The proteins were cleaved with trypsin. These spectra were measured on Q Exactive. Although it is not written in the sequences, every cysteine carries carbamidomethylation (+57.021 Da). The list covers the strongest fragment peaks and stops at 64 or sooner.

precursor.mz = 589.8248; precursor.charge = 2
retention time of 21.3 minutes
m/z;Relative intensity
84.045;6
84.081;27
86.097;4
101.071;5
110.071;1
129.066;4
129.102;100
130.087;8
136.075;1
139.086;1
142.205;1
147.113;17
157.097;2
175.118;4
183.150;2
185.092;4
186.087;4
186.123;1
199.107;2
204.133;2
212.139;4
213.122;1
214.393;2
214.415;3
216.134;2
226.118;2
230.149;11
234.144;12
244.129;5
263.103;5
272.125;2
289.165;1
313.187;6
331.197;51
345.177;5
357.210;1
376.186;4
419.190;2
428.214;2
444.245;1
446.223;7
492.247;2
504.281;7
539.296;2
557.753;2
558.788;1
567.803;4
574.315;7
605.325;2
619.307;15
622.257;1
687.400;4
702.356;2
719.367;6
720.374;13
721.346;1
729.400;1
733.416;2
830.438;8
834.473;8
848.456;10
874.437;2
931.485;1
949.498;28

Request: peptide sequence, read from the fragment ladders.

With a charge of 2+, the precursor at m/z 589.8248 amounts to 1177.635 Da as a neutral molecule.

Reading the y ions from the C-terminus, with water plus a proton (19.018) as the start:
y1 147.113: +128.095 = K
y2 234.144: +87.031 = S
y3 331.197: +97.053 = P
y4 446.223: +115.026 = D
y5 574.315: +128.092 = K
y6 687.400: +113.085 = L/I
y7 834.473: +147.073 = F
y8 949.498: +115.025 = D
Last y ion to whole peptide (MH+): 229.14 = a gap consistent with K + T

b ladder, starting at 1.007 for a proton, read from the N-terminus:
b2 230.149: +229.142 = a gap consistent with K + T
b3 345.177: +115.028 = D
b4 492.247: +147.070 = F
b5 605.325: +113.078 = L/I
b6 733.416: +128.091 = K
b7 848.456: +115.040 = D
MH+ minus water minus the last b ion: 312.18 = a gap (residues unknown)

Reading, N- to C-terminus: [229.142 Da]DFLKDPSK (unresolved stretches are given as masses). L = Leu or Ile.

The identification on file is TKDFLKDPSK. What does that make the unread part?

229.142: TK, 229.143 by calculation
The peptide's calculated mass is 1177.634 Da.

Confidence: 0.99
Ion assignments: y1-H2O (129.102), y3 (331.197), y8 (949.498), Imm-K-NH3 (84.081), y1 (147.113), y2 (234.144), b2 (230.149), b7 (848.456), y7 (834.473), y1-NH3 (130.087), b7-H2O (830.438), y4 (446.223), y5 (574.315), internal KDFL (504.281), y3-H2O (313.187), b3 (345.177), internal DF (263.103), internal KD (244.129), Imm-L/I (86.097), internal DFL (376.186), y6 (687.400), internal PS (185.092), b2-H2O (212.139), y2-H2O (216.134), b5 (605.325), y9^2 (539.296), internal PS-CO (157.097), b4 (492.247), b6 (733.416), y4-H2O (428.214), internal LKD (357.210), b2-NH3 (213.122), y8-H2O (931.485)